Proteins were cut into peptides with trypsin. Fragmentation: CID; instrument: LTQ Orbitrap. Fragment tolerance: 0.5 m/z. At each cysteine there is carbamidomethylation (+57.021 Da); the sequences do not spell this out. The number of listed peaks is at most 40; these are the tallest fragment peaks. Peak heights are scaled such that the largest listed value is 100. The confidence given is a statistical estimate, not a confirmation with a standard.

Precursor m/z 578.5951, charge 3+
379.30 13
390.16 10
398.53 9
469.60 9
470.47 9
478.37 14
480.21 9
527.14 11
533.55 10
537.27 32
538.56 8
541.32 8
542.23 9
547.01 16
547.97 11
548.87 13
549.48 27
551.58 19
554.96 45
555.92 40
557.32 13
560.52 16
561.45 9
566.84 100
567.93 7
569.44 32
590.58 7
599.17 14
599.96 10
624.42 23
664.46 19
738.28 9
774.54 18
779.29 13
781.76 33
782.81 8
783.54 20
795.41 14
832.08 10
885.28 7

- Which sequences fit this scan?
  APERPIDCGNSGTGM[Oxidation]R - confident

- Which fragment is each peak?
  y15+++ (554.96) | y5+ (537.27) | y6+ (624.42) | y14++ (783.54) | b6+ (664.46) | b10-H2O++ (547.01) | y8+ (795.41) | y9++ (478.37) | y3+ (379.30) | y15++ (832.08) | y4+ (480.21) | b8++ (470.47) | y7+ (738.28) | y8++ (398.53) | b11-H2O++ (590.58)

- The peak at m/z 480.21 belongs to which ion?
  m/z 480.21: y4+, the last 4 residues (TGMR), charge 1+.

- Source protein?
  3-phosphoshikimate 1-carboxyvinyltransferase (aroA, B2UN97), residues 88 to 103.

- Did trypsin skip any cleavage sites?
  Zero missed sites.